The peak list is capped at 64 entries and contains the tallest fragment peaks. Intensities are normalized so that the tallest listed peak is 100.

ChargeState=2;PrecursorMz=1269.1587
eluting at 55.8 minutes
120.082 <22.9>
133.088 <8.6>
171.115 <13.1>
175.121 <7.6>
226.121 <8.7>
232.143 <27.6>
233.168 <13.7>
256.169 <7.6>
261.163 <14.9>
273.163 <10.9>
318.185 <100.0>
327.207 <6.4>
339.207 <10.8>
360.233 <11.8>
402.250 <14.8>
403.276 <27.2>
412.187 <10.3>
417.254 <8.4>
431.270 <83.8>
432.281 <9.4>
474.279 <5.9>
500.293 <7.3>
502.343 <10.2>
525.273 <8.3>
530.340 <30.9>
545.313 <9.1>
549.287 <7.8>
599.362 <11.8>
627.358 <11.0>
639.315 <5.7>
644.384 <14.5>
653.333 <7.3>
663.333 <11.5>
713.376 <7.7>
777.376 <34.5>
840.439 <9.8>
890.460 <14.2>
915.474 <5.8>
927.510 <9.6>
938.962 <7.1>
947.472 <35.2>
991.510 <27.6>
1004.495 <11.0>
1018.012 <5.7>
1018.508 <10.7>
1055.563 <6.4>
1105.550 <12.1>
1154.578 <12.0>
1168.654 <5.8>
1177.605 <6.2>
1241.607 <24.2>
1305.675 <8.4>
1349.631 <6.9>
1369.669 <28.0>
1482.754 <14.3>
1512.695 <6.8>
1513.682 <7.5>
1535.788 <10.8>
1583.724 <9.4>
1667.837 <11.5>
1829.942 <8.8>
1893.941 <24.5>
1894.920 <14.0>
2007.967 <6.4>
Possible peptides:
#1 AVFIVNPEGQIQSYTINNM[Oxidation]GIGR (confident)
Elemental formula: C111H177N31O35S
Share of listed intensity explained: 80%
Cleavages seen: 19 of 22
Source protein: Alkyl hydroperoxide reductase C (KII88_07190, A0AB35G026)
Location: 123-145
Observed mass: 2536.303 Da
Stretches of unproven order: A1-V2, P7-E8, G20-I21
What each peak is:
120.082 <22.9> "Imm-F"
133.088 <8.6> "unknown"
171.115 <13.1> "b2"
175.121 <7.6> "y1"
226.121 <8.7> "unknown"
232.143 <27.6> "y2"
233.168 <13.7> "int FI-CO"
256.169 <7.6> "unknown"
261.163 <14.9> "int FI"
273.163 <10.9> "unknown"
318.185 <100.0> "b3"
327.207 <6.4> "int IVN"
339.207 <10.8> "unknown"
360.233 <11.8> "int VFI"
402.250 <14.8> "y4"
403.276 <27.2> "a4"
412.187 <10.3> "int PEGQ"
417.254 <8.4> "unknown"
431.270 <83.8> "b4"
432.281 <9.4> "unknown"
474.279 <5.9> "int FIVN"
500.293 <7.3> "unknown"
502.343 <10.2> "a5"
525.273 <8.3> "int PEGQI"
530.340 <30.9> "b5"
545.313 <9.1> "unknown"
549.287 <7.8> "y5"
599.362 <11.8> "unknown"
627.358 <11.0> "b6-NH3"
639.315 <5.7> "unknown"
644.384 <14.5> "b6"
653.333 <7.3> "int PEGQIQ"
663.333 <11.5> "y6"
713.376 <7.7> "y7-CH4SO"
777.376 <34.5> "y7"
840.439 <9.8> "unknown"
890.460 <14.2> "y8"
915.474 <5.8> "y17-CH4SO(2+)"
927.510 <9.6> "b9"
938.962 <7.1> "y17-NH3(2+)"
947.472 <35.2> "y17(2+)"
991.510 <27.6> "y9"
1004.495 <11.0> "y18(2+)"
1018.012 <5.7> "unknown"
1018.508 <10.7> "unknown"
1055.563 <6.4> "b10"
1105.550 <12.1> "unknown"
1154.578 <12.0> "y10"
1168.654 <5.8> "b11"
1177.605 <6.2> "y11-CH4SO"
1241.607 <24.2> "y11"
1305.675 <8.4> "y12-CH4SO"
1349.631 <6.9> "unknown"
1369.669 <28.0> "y12"
1482.754 <14.3> "y13"
1512.695 <6.8> "unknown"
1513.682 <7.5> "unknown"
1535.788 <10.8> "unknown"
1583.724 <9.4> "unknown"
1667.837 <11.5> "y15"
1829.942 <8.8> "y17-CH4SO"
1893.941 <24.5> "y17"
1894.920 <14.0> "unknown"
2007.967 <6.4> "y18"

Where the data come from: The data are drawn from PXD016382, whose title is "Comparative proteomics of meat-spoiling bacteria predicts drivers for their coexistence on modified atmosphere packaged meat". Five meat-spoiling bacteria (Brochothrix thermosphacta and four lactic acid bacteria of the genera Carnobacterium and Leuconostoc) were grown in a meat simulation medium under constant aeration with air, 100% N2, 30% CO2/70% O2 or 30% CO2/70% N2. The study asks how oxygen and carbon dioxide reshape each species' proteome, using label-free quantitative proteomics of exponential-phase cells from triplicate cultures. Recorded for this sample: material: bacterial cells; medium: meat simulation medium; time: exponential growth phase. Proteins were subjected to digestion with trypsin. The spectra come from Q Exactive HF-X, and fragmentation was by HCD.